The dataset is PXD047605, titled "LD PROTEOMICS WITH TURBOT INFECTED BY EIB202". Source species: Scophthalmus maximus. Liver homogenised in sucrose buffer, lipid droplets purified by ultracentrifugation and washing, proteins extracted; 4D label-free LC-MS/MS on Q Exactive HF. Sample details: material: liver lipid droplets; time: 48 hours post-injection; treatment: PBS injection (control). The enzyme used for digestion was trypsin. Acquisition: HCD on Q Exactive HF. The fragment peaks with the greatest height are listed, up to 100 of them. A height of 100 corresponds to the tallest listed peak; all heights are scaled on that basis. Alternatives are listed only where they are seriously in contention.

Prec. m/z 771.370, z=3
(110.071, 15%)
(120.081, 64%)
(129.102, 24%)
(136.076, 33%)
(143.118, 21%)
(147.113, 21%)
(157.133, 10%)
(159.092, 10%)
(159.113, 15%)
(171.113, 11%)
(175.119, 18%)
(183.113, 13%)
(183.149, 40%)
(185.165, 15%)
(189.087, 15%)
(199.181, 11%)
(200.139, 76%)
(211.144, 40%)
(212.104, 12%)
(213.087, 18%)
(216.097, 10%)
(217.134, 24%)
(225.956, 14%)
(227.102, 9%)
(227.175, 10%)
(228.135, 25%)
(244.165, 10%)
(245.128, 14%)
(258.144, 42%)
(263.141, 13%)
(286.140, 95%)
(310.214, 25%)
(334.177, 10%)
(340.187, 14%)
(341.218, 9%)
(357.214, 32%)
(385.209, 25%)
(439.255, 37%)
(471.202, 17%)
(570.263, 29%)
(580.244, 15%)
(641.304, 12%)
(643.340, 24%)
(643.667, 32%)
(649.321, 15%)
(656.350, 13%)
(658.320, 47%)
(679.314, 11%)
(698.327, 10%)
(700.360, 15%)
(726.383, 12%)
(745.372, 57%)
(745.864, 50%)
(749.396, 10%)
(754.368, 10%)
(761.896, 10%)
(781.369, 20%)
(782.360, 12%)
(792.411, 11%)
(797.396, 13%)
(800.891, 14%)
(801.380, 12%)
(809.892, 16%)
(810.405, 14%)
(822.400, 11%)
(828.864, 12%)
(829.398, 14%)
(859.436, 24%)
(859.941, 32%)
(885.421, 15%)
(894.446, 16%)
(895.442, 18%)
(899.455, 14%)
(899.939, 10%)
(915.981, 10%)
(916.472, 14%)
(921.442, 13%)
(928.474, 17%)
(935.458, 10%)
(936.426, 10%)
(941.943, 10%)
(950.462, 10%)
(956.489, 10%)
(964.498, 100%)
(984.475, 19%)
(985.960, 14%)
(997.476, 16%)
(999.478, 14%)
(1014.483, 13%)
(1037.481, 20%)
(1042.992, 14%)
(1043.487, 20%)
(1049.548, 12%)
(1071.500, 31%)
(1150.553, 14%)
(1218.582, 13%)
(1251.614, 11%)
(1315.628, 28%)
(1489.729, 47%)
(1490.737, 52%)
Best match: NLPGGMQVAEPFSEEAM[Oxidation]LFTK (very high, 99%)
Molecular formula: C102H158N24O33S2
Intensity explained: 25%
Fragment ions: 120.081 [imm(F)], 129.102 [y(1)-H2O], 147.113 [y(1)], 200.139 [a(2)], 212.104 [int PGG], 228.135 [b(2)], 471.202 [int PGGMQ], 570.263 [b(6)], 649.321 [y(11)-H2O(2+)], 658.320 [y(11)(2+)], 698.327 [b(7)], 726.383 [y(6)], 797.396 [b(8)], 984.475 [y(8)], 985.960 [y(18)-NH3(2+)], 997.476 [b(10)], 1042.992 [y(19)(2+)], 1043.487 [y(19)(2+) 13C], 1071.500 [y(9)], 1218.582 [y(10)], 1315.628 [y(11)]